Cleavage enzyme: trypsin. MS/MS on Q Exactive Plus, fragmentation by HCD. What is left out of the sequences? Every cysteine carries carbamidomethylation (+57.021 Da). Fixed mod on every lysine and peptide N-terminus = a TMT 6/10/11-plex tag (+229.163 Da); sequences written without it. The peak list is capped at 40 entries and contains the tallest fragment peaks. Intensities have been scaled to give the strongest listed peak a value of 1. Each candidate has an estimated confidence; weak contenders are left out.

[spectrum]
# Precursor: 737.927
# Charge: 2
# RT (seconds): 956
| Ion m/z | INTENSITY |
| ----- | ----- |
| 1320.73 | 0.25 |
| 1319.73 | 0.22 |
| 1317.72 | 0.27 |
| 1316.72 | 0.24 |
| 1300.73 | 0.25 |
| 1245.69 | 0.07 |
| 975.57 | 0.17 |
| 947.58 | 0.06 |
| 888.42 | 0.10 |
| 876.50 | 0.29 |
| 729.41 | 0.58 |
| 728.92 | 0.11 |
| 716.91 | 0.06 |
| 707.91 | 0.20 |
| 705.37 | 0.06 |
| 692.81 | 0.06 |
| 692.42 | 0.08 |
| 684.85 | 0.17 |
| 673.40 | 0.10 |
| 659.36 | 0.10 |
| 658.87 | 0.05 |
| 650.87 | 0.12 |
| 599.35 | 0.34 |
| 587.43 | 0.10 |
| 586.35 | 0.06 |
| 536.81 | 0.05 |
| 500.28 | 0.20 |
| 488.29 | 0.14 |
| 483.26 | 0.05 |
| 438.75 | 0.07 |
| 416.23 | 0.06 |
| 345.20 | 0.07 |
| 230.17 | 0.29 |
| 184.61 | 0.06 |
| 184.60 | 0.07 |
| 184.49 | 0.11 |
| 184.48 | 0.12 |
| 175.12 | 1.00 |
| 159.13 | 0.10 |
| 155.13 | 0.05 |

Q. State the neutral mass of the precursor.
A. First m/z − 1.00728, then × 2: 1473.839 Da.

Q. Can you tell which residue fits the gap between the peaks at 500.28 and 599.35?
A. The observed gap, 99.07, agrees with the residue mass of valine (V), 99.07.

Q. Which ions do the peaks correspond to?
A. y1 +R at 175.12; y4 +PVE at 500.28; y5 +V at 599.35; y7 +CE at 888.42; b1 +K at 587.43; b3 +CE at 876.50; b4 +V at 975.57; b4^2 at 488.29; b5^2 +P at 536.81; b6^2 +V at 586.35; b7 +E at 1300.73; b7^2 at 650.87; y4-17 at 483.26; a4 at 947.58; precursor-18^2 at 728.92; precursor-17^2 at 729.41; whole tag at 230.17

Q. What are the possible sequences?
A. KCEVPVER (secure)

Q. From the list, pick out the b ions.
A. b1, b3, b4, b5, b6 and b7.

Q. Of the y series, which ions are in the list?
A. y1, y4, y5 and y7.

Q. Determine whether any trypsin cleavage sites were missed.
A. 1, located after K1.

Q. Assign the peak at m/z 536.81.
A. The peak at m/z 536.81 is the ion b5^2, which here means the first 5 residues (KCEVP), charge 2+.